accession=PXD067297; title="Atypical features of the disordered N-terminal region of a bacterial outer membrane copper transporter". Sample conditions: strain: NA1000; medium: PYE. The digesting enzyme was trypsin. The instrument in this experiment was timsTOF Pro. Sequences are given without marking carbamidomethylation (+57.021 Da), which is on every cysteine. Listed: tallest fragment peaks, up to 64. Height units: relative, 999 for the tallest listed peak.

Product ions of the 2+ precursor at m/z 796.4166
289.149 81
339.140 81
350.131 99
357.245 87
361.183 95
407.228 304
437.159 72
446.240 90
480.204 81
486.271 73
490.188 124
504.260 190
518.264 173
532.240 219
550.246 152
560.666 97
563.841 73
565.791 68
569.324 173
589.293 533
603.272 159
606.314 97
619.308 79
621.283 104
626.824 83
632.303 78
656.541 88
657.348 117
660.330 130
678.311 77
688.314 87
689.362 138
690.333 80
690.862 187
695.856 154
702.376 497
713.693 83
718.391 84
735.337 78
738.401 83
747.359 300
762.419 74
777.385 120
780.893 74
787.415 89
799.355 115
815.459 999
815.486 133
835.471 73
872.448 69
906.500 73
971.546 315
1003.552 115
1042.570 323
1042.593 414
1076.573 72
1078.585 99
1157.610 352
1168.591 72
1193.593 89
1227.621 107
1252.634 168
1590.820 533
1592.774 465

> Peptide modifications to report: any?
None to report.

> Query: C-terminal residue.
Arginine (R)

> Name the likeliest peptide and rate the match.
1. LSAYDAGVLIIDADR	firm, 99%

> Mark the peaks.
815.46 is y(7) | 589.29 is y(5) | 702.38 is y(6) | 1042.59 is y(10) | 1157.61 is y(11) | 971.55 is y(9) | 532.24 is b(5)-H2O | 603.27 is b(6)-H2O | 550.25 is b(5) | 777.39 is b(8) | 1003.55 is b(10) | 621.28 is b(6) | 350.13 is int(AYD) | 361.18 is y(3) | 787.42 is precursor-H2O(2+) | 678.31 is b(7) | 486.27 is y(9)(2+) | 872.45 is b(9)-H2O

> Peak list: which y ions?
y3, y5, y6, y7, y9, y10 and y11.